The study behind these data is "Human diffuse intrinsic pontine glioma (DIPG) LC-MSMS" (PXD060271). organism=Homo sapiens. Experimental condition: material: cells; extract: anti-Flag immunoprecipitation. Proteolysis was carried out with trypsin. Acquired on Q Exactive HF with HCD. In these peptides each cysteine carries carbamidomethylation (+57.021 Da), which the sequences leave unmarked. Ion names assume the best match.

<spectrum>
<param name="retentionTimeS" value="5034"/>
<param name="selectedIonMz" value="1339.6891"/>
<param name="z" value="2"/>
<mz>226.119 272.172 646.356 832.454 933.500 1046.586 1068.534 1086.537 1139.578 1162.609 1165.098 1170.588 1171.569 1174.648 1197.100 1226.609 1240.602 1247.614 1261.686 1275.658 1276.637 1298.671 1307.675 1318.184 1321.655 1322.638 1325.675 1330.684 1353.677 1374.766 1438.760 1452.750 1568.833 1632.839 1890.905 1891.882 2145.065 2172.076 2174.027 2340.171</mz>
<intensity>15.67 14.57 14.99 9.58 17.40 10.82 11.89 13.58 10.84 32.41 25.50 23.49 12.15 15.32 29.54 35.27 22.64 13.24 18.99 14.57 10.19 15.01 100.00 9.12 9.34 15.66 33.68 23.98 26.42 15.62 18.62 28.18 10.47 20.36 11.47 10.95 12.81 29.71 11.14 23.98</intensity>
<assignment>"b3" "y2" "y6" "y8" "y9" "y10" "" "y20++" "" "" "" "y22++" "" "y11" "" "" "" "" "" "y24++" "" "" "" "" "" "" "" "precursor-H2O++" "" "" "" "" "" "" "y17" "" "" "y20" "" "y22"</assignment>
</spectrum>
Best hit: GAPLPAPALEEDDEVQITSVSTSVPR
Match confidence: 0.90
Competing matches: nothing close
Mods: none
Molecular formula: C115H188N30O43
Monoisotopic mass: 2677.3447 Da
Backbone bonds with an ion: 11 of 25
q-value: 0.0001
Protein match: REST corepressor 2 (RCOR2, Q8IZ40)
Species: Homo sapiens